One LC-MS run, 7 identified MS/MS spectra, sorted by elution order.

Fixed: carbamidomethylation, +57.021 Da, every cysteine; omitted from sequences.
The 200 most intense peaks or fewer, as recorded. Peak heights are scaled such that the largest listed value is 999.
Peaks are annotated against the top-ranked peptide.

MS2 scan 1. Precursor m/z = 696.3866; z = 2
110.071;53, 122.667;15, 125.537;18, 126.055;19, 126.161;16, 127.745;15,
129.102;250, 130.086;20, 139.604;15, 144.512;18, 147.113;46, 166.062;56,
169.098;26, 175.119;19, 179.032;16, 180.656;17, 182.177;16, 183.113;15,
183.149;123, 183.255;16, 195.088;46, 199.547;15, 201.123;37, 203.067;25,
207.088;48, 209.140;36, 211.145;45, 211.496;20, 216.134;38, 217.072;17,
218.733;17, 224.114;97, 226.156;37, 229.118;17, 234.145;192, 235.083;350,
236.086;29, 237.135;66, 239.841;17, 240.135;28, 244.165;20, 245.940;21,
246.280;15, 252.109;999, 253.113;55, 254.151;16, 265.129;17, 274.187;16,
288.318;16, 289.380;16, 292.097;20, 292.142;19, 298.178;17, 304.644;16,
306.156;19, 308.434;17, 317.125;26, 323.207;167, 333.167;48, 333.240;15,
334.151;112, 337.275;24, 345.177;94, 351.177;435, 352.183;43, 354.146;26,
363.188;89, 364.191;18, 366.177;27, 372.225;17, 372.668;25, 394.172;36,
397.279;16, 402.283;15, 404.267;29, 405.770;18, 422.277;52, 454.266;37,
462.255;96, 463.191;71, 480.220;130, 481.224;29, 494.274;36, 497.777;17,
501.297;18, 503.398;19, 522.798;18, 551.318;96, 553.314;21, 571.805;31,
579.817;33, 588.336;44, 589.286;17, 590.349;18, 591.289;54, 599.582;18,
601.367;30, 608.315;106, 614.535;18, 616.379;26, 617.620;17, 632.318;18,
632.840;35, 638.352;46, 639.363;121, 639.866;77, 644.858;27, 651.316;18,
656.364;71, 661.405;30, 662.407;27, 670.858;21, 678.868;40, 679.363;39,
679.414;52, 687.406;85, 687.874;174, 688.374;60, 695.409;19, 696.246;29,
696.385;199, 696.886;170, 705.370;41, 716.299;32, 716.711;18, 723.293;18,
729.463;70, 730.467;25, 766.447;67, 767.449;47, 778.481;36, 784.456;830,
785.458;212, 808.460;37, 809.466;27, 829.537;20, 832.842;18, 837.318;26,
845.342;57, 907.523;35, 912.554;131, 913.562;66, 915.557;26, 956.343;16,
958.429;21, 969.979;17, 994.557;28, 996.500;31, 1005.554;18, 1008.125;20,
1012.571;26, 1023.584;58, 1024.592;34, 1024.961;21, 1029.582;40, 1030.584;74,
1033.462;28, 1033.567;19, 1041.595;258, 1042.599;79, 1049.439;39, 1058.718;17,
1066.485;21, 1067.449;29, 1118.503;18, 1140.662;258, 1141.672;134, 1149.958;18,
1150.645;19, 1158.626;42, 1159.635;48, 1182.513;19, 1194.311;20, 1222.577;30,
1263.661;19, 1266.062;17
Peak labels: 110.071 -> Imm-H, 129.102 -> y1-H2O, 130.086 -> y1-NH3, 147.113 -> y1, 201.123 -> internal-VE-CO, 209.140 -> internal-HV-CO, 216.134 -> y2-H2O, 224.114 -> a2, 226.156 -> internal-KP, 229.118 -> internal-VE, 234.145 -> y2, 235.083 -> b2-NH3, 236.086 -> b2-NH3+i, 237.135 -> internal-HV, 252.109 -> b2, 253.113 -> b2+i, 323.207 -> internal-KPP, 333.167 -> b3-H2O, 334.151 -> b3-NH3, 345.177 -> y3-H2O, 351.177 -> b3, 352.183 -> b3+i, 363.188 -> y3, 364.191 -> y3+i, 366.177 -> internal-HVE, 422.277 -> internal-PPKV, 454.266 -> internal-VEKP, 462.255 -> y4, 463.191 -> b4-NH3, 480.220 -> b4, 481.224 -> b4+i, 494.274 -> internal-HVEK, 551.318 -> internal-PPKVE, 579.817 -> b10²⁺, 590.349 -> y5, 591.289 -> b5-NH3, 608.315 -> b5, 638.352 -> internal-PPKVES, 639.363 -> y11²⁺, 639.866 -> y11²⁺+i, 687.406 -> y6, 687.874 -> prec-NH3²⁺, 688.374 -> prec-NH3²⁺+i, 696.385 -> prec²⁺, 696.886 -> prec²⁺+i, 705.370 -> b6, 766.447 -> y7-H2O, 767.449 -> y7-H2O+i, 784.456 -> y7, 785.458 -> y7+i, 912.554 -> y8, 913.562 -> y8+i, 1023.584 -> y9-H2O, 1024.592 -> y9-H2O+i, 1029.582 -> b9, 1041.595 -> y9, 1042.599 -> y9+i, 1140.662 -> y10, 1141.672 -> y10+i, 1158.626 -> b10, 1159.635 -> b10+i
Putative peptide: NHVEKPPKVESK
Match confidence: 0.99

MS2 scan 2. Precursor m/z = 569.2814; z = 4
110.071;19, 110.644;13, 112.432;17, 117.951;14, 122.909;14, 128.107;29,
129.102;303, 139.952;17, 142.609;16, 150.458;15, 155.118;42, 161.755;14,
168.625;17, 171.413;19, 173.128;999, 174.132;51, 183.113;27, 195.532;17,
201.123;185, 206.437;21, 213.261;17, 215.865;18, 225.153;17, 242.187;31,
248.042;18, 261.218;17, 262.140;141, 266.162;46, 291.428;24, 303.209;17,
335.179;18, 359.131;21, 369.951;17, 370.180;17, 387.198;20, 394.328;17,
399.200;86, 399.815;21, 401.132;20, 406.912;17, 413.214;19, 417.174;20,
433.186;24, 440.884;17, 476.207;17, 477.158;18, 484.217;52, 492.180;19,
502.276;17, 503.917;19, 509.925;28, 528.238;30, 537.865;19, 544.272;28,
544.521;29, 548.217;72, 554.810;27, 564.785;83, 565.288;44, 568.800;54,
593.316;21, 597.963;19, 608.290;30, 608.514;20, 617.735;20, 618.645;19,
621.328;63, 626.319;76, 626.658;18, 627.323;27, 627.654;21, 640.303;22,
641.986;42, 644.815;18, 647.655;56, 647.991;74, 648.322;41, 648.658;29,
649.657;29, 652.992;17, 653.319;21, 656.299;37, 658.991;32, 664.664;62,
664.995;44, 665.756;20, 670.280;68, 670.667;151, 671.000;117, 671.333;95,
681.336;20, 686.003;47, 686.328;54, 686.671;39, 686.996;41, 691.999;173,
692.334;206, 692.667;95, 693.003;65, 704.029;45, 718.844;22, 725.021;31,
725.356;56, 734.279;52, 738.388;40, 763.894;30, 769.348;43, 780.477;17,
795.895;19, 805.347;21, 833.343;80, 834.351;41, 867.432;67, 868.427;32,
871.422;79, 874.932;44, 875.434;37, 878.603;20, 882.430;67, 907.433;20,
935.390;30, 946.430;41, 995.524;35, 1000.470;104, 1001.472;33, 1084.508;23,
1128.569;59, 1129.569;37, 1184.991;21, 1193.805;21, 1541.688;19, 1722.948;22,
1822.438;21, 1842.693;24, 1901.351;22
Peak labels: 110.071 -> Imm-H, 173.128 -> a2, 174.132 -> a2+i, 183.113 -> b2-H2O, 201.123 -> b2, 242.187 -> internal-IK, 262.140 -> y2, 266.162 -> internal-HK, 399.200 -> y3, 433.186 -> internal-EM[Oxidation]R, 528.238 -> y4, 548.217 -> internal-EM[Oxidation]RD, 564.785 -> y9²⁺, 565.288 -> y9²⁺+i, 621.328 -> y10²⁺, 656.299 -> y5, 691.999 -> y17³⁺, 692.334 -> y17³⁺+i, 692.667 -> y17³⁺+2i, 693.003 -> y17³⁺+3i, 725.021 -> y18³⁺, 725.356 -> y18³⁺+i, 763.894 -> y13²⁺, 805.347 -> b7, 871.422 -> y7, 1000.470 -> y8, 1001.472 -> y8+i, 1128.569 -> y9, 1129.569 -> y9+i
Putative peptide: TVEM[Oxidation]RDGEVIKESKQEHKD
Match confidence: 0.99

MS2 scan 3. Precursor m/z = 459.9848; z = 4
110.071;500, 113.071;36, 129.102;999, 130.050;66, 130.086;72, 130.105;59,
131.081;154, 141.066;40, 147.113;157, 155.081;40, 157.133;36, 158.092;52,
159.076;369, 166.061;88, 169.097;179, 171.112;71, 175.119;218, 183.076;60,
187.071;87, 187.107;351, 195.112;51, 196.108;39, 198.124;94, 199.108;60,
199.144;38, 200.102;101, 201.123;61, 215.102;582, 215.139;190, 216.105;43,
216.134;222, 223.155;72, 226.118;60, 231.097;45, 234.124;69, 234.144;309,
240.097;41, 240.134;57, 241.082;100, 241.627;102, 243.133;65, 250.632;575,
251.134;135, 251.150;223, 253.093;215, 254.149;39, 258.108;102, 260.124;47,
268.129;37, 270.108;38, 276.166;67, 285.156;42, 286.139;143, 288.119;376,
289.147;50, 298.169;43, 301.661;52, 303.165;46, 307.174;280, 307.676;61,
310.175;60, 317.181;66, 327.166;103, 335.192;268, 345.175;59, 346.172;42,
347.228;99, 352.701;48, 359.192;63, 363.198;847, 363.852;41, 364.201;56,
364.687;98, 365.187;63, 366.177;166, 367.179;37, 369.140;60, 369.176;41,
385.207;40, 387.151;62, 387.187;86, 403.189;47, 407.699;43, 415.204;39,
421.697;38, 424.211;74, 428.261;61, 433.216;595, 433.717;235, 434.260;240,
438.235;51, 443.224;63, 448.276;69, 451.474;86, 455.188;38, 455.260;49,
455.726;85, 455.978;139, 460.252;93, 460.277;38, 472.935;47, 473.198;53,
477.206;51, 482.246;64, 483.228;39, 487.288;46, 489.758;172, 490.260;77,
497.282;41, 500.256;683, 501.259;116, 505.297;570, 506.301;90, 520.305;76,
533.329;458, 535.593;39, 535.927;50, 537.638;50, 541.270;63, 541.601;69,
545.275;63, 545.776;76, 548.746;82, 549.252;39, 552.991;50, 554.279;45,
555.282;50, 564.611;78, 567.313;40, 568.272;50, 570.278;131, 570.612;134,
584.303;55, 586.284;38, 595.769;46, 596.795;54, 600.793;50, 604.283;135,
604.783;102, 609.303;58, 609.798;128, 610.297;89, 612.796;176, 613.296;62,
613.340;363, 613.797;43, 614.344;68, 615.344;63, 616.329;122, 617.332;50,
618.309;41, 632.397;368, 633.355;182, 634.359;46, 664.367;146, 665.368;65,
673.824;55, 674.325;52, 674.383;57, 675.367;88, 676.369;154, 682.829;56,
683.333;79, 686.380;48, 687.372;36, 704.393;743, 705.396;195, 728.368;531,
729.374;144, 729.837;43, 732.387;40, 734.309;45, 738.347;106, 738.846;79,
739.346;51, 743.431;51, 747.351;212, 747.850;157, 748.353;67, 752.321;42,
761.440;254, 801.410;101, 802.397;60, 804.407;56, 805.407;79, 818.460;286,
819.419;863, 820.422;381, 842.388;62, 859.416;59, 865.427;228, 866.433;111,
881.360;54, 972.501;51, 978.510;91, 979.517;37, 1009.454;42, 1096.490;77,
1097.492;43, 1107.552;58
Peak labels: 110.071 -> Imm-H, 158.092 -> y1-NH3, 175.119 -> y1, 198.124 -> b2-H2O, 199.108 -> b2-NH3, 216.134 -> b2, 241.627 -> y4-H2O²⁺, 250.632 -> y4²⁺, 251.134 -> y4²⁺+i, 276.166 -> y2, 289.147 -> y7³⁺, 298.169 -> y5-H2O²⁺, 301.661 -> b5²⁺, 307.174 -> y5²⁺, 307.676 -> y5²⁺+i, 327.166 -> internal-SKE-H2O, 345.175 -> internal-SKE, 346.172 -> y3-NH3, 363.198 -> y3, 364.201 -> y3+i, 364.687 -> y6²⁺, 365.187 -> y6²⁺+i, 366.177 -> internal-LHD, 367.179 -> internal-LHD+i, 369.140 -> internal-EEQ-H2O, 369.176 -> internal-KEE-H2O, 387.151 -> internal-EEQ, 387.187 -> internal-KEE, 421.697 -> b7-NH3²⁺, 424.211 -> y7-H2O²⁺, 433.216 -> y7²⁺, 433.717 -> y7²⁺+i, 455.260 -> b4-H2O, 455.726 -> prec-NH3⁴⁺, 455.978 -> prec-NH3⁴⁺+i, 482.246 -> y4-H2O, 483.228 -> y4-NH3, 489.758 -> y8²⁺, 490.260 -> y8²⁺+i, 500.256 -> y4, 501.259 -> y4+i, 541.270 -> y13³⁺, 541.601 -> y13³⁺+i, 545.275 -> y9-H2O²⁺, 545.776 -> y9-H2O²⁺+i, 554.279 -> y9²⁺, 555.282 -> b9²⁺, 570.278 -> y14³⁺, 570.612 -> y14³⁺+i, 584.303 -> b5-H2O, 604.283 -> b10-NH3²⁺, 604.783 -> b10-NH3²⁺+i, 609.303 -> y10-H2O²⁺, 609.798 -> y10-NH3²⁺, 610.297 -> y10-NH3²⁺+i, 612.796 -> b10²⁺, 613.296 -> b10²⁺+i, 613.340 -> y5, 613.797 -> b10²⁺+2i, 614.344 -> y5+i, 618.309 -> y10²⁺, 673.824 -> y11-H2O²⁺, 674.325 -> y11-H2O²⁺+i, 682.829 -> y11²⁺, 683.333 -> y11²⁺+i, 728.368 -> y6, 729.374 -> y6+i, 738.347 -> y12-H2O²⁺, 738.846 -> y12-H2O²⁺+i, 739.346 -> y12-H2O²⁺+2i, 747.351 -> y12²⁺, 747.850 -> y12²⁺+i, 748.353 -> y12²⁺+2i, 802.397 -> y13-H2O²⁺, 842.388 -> b7-NH3, 859.416 -> b7, 865.427 -> y7, 866.433 -> y7+i, 972.501 -> b8, 978.510 -> y8, 979.517 -> y8+i, 1107.552 -> y9
Putative peptide: KSKEEQELHDIHSTR
Match confidence: 0.99

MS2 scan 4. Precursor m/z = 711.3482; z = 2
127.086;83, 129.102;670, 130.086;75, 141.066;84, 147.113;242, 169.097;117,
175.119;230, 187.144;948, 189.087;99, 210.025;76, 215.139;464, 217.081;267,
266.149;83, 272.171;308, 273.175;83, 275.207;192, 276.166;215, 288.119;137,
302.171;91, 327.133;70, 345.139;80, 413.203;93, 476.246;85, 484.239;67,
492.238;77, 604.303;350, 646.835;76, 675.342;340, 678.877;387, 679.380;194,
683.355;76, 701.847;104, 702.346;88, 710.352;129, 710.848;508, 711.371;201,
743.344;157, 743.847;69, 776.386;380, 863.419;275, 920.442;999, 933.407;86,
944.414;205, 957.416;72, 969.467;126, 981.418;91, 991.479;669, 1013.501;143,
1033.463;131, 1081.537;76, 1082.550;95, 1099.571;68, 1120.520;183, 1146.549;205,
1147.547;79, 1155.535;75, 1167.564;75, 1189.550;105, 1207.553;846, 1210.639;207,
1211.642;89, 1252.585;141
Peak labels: 175.119 -> y1, 187.144 -> a2, 189.087 -> internal-ST, 215.139 -> b2, 217.081 -> internal-SE, 276.166 -> y2, 288.119 -> internal-SEA, 302.171 -> b3, 345.139 -> internal-SEAG, 413.203 -> b4-H2O, 476.246 -> y4, 484.239 -> b5-H2O, 604.303 -> y6, 675.342 -> y7, 776.386 -> y8, 863.419 -> y9, 920.442 -> y10, 991.479 -> y11, 1120.520 -> y12, 1189.550 -> y13-H2O, 1207.553 -> y13
Putative peptide: TLSEAGSTAGAAETR
Match confidence: 0.99

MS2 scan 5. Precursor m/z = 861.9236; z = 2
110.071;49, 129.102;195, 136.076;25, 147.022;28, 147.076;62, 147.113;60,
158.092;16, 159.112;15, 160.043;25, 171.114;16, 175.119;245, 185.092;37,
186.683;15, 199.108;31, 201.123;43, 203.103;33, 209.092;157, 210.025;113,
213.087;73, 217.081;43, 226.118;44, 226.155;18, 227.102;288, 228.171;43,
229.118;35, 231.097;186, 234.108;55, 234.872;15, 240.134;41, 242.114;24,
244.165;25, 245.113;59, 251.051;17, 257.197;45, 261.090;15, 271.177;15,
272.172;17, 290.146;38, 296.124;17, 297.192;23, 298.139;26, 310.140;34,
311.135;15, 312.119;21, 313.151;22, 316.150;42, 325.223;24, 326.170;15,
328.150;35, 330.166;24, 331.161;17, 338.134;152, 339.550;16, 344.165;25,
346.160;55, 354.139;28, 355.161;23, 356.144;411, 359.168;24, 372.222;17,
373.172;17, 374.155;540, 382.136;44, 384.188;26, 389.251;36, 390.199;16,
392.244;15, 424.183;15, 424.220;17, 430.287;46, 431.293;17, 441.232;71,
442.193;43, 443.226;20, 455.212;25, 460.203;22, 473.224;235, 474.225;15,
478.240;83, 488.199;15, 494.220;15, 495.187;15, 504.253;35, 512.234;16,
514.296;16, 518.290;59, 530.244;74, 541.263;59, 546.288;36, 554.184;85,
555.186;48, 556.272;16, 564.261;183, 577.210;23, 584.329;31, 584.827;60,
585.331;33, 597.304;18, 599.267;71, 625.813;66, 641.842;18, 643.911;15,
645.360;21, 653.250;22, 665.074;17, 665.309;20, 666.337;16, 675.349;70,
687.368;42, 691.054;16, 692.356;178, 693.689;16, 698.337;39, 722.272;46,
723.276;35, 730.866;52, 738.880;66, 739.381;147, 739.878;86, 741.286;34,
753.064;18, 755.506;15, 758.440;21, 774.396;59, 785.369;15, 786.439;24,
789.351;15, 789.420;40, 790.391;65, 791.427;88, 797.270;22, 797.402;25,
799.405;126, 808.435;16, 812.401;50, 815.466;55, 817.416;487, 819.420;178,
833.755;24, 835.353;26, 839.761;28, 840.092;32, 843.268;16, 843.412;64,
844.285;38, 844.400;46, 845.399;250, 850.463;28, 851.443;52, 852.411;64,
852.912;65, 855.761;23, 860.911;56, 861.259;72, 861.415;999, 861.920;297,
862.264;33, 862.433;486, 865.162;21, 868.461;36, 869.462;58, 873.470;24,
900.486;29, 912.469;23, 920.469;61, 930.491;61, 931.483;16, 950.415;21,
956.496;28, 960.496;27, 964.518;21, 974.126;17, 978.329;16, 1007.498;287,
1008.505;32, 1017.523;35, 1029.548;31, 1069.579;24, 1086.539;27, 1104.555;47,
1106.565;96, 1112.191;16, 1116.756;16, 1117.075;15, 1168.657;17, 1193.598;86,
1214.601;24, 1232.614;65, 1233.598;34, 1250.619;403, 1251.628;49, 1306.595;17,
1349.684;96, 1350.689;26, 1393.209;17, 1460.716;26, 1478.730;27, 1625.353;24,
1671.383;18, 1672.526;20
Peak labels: 147.076 -> y1, 201.123 -> internal-EV-CO, 203.103 -> internal-TE-CO, 213.087 -> internal-TE-H2O, 217.081 -> y2-NH3, 227.102 -> b2-H2O, 228.171 -> internal-VK, 229.118 -> internal-EV, 231.097 -> internal-TE, 234.108 -> y2, 245.113 -> b2, 257.197 -> internal-KK, 298.139 -> internal-VSE-H2O, 313.151 -> internal-KDS-H2O, 316.150 -> internal-VSE, 330.166 -> internal-TEV, 331.161 -> internal-KDS, 346.160 -> a3, 356.144 -> b3-H2O, 372.222 -> internal-KKD, 373.172 -> internal-EVGS, 374.155 -> b3, 455.212 -> b4-H2O, 473.224 -> b4, 474.225 -> b4+i, 504.253 -> y9²⁺, 512.234 -> b5-H2O, 530.244 -> b5, 564.261 -> y5, 597.304 -> y11²⁺, 599.267 -> b6-H2O, 625.813 -> y12²⁺, 666.337 -> y13-H2O²⁺, 675.349 -> y13²⁺, 692.356 -> y6, 698.337 -> b7-H2O, 730.866 -> y14-H2O²⁺, 774.396 -> y7-NH3, 785.369 -> b8-H2O, 790.391 -> y15²⁺, 791.427 -> y7, 861.920 -> prec²⁺, 920.469 -> y8, 1007.498 -> y9, 1008.505 -> y9+i, 1106.565 -> y10, 1193.598 -> y11, 1232.614 -> y12-H2O, 1233.598 -> y12-NH3, 1250.619 -> y12, 1251.628 -> y12+i, 1349.684 -> y13, 1350.689 -> y13+i, 1460.716 -> y14-H2O, 1478.730 -> y14
Putative peptide: [Acetyl]-TTEVGSVSEVKKDSSQ
Match confidence: 0.99

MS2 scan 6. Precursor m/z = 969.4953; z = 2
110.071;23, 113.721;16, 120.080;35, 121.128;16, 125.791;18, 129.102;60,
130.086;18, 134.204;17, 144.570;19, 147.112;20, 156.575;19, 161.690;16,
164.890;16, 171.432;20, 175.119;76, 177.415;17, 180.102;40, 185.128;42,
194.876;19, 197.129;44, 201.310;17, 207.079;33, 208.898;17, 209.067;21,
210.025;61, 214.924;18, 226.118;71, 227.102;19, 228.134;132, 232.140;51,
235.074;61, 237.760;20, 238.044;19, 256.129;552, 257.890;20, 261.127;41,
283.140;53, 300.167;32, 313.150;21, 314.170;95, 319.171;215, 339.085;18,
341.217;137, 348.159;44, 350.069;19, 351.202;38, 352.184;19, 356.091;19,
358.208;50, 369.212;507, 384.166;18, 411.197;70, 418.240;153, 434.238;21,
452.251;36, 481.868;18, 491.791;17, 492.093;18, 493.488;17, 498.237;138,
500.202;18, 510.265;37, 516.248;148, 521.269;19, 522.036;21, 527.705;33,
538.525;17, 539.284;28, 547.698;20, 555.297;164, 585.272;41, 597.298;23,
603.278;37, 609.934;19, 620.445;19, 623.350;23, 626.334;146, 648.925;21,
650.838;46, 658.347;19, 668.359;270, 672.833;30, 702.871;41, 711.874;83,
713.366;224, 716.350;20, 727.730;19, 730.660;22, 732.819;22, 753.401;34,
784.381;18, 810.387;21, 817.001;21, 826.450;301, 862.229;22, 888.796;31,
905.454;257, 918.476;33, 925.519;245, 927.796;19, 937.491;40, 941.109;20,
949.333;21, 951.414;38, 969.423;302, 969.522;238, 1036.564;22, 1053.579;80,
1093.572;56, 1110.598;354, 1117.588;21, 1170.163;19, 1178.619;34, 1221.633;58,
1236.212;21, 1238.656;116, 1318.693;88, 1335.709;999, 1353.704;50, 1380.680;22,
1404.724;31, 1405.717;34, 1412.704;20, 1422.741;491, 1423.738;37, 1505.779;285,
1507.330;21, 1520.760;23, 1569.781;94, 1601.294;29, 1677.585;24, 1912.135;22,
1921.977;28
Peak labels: 110.071 -> Imm-H, 175.119 -> y1, 226.118 -> internal-PQ, 228.134 -> internal-QV, 232.140 -> y2, 283.140 -> internal-PQG, 313.150 -> internal-SPQ, 319.171 -> y3, 341.217 -> internal-QVL, 411.197 -> internal-PQGQ, 418.240 -> y4, 498.237 -> b4-H2O, 510.265 -> internal-PQGQV, 516.248 -> b4, 555.297 -> y5, 585.272 -> b5-H2O, 603.278 -> b5, 623.350 -> internal-PQGQVL, 626.334 -> y6, 668.359 -> y13²⁺, 702.871 -> y14-H2O²⁺, 711.874 -> y14²⁺, 713.366 -> y7, 810.387 -> b7-H2O, 826.450 -> y8, 925.519 -> y9, 1053.579 -> y10, 1093.572 -> y11-NH3, 1110.598 -> y11, 1221.633 -> y12-NH3, 1238.656 -> y12, 1318.693 -> y13-NH3, 1335.709 -> y13, 1404.724 -> y14-H2O, 1405.717 -> y14-NH3, 1422.741 -> y14, 1423.738 -> y14+i, 1520.760 -> b14
Putative peptide: [Carbamyl]-N[Deamidated]LLMSPQGQVLSAHVSGR
Match confidence: 0.99

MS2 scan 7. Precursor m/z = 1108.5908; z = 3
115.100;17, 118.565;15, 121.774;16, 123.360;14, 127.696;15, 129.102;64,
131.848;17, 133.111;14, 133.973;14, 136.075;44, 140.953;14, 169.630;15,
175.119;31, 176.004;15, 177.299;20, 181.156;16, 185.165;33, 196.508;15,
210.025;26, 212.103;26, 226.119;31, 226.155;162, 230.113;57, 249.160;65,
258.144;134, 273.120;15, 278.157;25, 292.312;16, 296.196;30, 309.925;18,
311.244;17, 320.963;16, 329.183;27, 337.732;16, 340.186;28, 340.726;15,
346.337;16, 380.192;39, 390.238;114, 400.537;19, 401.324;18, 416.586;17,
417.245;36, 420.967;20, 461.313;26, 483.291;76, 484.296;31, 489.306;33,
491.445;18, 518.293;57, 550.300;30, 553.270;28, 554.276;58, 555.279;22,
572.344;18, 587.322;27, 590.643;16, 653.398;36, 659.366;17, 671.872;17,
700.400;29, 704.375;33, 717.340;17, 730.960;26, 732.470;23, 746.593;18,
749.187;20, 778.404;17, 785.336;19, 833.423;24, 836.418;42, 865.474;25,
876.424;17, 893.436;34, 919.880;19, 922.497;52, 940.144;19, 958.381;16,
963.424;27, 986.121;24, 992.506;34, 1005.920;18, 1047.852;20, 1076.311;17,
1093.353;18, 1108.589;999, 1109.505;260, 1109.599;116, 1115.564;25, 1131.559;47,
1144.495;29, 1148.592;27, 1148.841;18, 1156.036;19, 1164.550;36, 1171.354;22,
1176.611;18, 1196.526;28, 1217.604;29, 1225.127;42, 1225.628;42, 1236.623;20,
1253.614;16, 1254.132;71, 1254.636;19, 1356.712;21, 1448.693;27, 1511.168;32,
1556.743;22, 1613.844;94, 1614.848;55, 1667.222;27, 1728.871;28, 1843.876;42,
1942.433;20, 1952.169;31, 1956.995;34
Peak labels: 136.075 -> Imm-Y, 212.103 -> internal-GPG, 249.160 -> a2, 258.144 -> y3, 329.183 -> internal-VTQ, 380.192 -> internal-PGPQ, 390.238 -> b3, 461.313 -> a4, 483.291 -> y5, 484.296 -> y5+i, 489.306 -> b4, 518.293 -> y11²⁺, 572.344 -> b5-H2O, 653.398 -> y7, 700.400 -> b6-H2O, 865.474 -> y9, 922.497 -> y10, 1176.611 -> y23²⁺, 1225.127 -> y24²⁺, 1225.628 -> y24²⁺+i, 1613.844 -> y16, 1614.848 -> y16+i, 1728.871 -> y17, 1956.995 -> y19
Putative peptide: YIIVTQVGPGPQILDDPCAHLLGPDGLPKPAA via the M+1 peak
Match confidence: 0.90

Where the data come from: The origin of the sample is Homo sapiens. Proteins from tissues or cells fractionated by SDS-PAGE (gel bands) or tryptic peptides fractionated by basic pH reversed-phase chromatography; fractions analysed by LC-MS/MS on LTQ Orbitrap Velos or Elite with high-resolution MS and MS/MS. Sample conditions: clinical group: histologically normal; time: adult; material: frontal cortex; extract: basic reversed-phase peptide fractionation; method: basic reversed-phase fractionation, LTQ Orbitrap Elite; fraction: 05. The data were collected using HCD fragmentation.